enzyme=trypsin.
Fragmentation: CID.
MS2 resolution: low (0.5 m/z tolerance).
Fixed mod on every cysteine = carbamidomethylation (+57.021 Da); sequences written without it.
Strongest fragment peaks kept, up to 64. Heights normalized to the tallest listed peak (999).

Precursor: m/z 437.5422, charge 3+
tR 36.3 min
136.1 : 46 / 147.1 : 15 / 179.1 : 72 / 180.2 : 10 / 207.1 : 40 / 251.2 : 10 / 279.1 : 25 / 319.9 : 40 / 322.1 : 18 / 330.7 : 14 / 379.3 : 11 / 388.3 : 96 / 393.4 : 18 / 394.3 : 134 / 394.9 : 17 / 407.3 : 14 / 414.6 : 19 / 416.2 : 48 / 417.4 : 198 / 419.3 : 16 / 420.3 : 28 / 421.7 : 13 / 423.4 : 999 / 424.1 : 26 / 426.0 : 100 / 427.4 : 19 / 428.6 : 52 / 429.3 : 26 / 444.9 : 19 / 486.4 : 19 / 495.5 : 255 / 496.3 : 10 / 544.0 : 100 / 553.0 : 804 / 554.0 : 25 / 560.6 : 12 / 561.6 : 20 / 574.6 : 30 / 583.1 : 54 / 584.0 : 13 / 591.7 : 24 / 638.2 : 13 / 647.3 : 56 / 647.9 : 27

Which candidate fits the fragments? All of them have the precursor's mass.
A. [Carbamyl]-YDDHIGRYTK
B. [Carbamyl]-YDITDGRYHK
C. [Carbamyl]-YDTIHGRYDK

C; [Carbamyl]-YDTIHGRYDK.

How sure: highly likely, 90%
Explained peaks: 319.9: y5++, 388.3: y6++ +H, 495.5: y8++ +TI, 553.0: y9++ +D, 207.1: b1 +[Carbamyl]-Y, 423.4: b3 +DT, 544.0: y9-H2O++, 179.1: a1, 136.1: imm. Y